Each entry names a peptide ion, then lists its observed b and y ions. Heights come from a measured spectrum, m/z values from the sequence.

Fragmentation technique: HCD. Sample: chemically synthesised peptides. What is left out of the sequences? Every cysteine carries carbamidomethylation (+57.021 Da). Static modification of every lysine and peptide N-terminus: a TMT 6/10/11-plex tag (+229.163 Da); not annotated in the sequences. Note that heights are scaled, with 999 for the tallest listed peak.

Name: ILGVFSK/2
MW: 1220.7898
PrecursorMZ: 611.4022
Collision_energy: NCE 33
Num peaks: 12
343.254 999 b(1)
376.276 300 y(1)
456.338 569 b(2)
463.308 290 y(2)
513.360 280 b(3)
610.376 669 y(3)
612.428 430 b(4)
709.445 160 y(4)
759.497 140 b(5)
766.466 629 y(5)
846.529 60 b(6)
879.550 799 y(6)

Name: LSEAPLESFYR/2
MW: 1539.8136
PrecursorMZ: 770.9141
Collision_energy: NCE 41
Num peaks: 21
175.119 609 y(1)
338.182 120 y(2)
343.254 380 b(1)
430.286 250 b(2)
456.235 20 y(7)++
485.251 90 y(3)
556.275 70 y(9)++
559.329 699 b(3)
572.283 470 y(4)
630.366 999 b(4)
701.325 60 y(5)
727.419 120 b(5)
814.409 40 y(6)
840.503 200 b(6)
911.462 230 y(7)
969.545 160 b(7)
982.499 330 y(8)
1056.578 90 b(8)
1111.542 60 y(9)
1198.574 240 y(10)
1203.646 20 b(9)

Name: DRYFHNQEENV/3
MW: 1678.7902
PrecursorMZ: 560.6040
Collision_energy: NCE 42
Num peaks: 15
118.086 170 y(1)
232.129 130 y(2)
251.153 60 b(2)++
332.684 50 b(3)++
345.197 140 b(1)
406.219 150 b(4)++
474.748 909 b(5)++
501.298 50 b(2)
531.770 999 b(6)++
595.799 699 b(7)++
660.320 549 b(8)++
724.841 190 b(9)++
811.430 80 b(4)
948.489 120 b(5)
1062.532 80 b(6)